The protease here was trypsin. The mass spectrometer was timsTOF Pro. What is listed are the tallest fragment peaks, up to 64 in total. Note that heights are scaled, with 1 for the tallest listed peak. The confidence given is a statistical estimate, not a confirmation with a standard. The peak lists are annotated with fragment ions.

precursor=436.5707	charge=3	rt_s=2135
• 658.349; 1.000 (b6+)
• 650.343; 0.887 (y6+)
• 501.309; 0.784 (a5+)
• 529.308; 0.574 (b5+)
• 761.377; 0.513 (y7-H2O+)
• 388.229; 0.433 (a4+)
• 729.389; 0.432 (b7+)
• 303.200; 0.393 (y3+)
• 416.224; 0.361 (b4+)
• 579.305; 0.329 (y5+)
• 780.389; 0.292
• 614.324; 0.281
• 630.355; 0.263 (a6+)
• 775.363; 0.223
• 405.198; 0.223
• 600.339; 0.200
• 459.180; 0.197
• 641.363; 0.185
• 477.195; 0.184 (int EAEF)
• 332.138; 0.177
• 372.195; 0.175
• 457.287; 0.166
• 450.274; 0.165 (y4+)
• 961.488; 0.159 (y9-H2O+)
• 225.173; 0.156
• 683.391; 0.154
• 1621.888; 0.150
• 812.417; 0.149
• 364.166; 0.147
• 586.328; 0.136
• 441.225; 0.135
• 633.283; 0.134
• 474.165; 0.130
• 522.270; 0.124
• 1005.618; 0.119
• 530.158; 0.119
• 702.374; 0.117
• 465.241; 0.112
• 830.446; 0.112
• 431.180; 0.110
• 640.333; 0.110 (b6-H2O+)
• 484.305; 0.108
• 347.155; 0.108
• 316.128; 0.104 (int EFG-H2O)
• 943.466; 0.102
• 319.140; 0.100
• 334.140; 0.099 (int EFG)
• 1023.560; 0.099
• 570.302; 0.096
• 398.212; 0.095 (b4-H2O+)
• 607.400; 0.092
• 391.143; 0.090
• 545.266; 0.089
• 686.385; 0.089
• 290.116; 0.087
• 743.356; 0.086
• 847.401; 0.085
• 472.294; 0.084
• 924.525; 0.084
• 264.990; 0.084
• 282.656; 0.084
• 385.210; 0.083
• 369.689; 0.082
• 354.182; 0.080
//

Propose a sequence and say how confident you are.
TRASLEAEFGVK (confident)

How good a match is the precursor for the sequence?
We calculate m/z 436.5700, so the error is +1.6 ppm.

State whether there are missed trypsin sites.
missed=1; after R2.

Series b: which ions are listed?
b4, b5, b6 and b7.